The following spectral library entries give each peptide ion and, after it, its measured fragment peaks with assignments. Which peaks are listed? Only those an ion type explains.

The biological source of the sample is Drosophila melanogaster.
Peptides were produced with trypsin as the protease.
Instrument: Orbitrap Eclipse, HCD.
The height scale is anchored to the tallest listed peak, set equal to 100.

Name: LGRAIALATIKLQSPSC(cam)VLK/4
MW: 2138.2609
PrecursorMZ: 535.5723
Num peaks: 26
242.1866 7 y2-H2O
260.1974 13 y2
370.2557 9 a4
398.2508 8 b4
483.3398 9 a5
511.3354 18 b5
554.3775 19 a6
580.3286 20 y10++
582.3721 100 b6
606.3283 8 y5
636.8701 9 y11++
667.4603 11 a7
687.3939 15 y12++
695.4556 32 b7
703.3798 29 y6
713.9069 8 y13-H2O++
714.4077 9 y13-H2O++ isotope
722.9125 19 y13++
723.4105 26 y13++ isotope
766.4930 9 b8
790.4116 25 y7
900.4599 8 y8-H2O
901.4450 13 y8-NH3
918.4717 19 y8
1031.5529 35 y9
1159.6478 11 y10
Conf.: confident

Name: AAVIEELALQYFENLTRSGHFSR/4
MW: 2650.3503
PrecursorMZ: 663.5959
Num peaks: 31
157.1336 6 LA-CO internal
185.1279 7 LA internal
185.1643 24 VI-CO internal
197.1279 21 LT-H2O internal
213.1594 12 VI internal
215.1388 14 LT internal
241.0807 6 EE-H2O internal
242.1492 45 b3
243.1332 13 IE internal
259.0920 18 EE internal
314.1700 9 ELA internal
354.1652 18 IEE-H2O internal
372.1761 25 IEE internal
443.2136 9 EELA internal
484.2445 7 y12+++
530.7868 6 y9++
587.8087 10 y10++
652.3266 22 y11++
725.8608 49 y12++
797.4368 8 b8
807.3919 100 y13++
862.9101 23 y14-NH3++
871.4203 69 y14++
927.9623 52 y15++
954.9738 8 y16-NH3++
955.4728 15 y16-NH3++ isotope
963.4801 60 y16++
1020.0234 22 y17++
1084.5481 13 y18++
1149.0645 13 y19++
1149.5664 25 y19++ isotope
Conf.: confident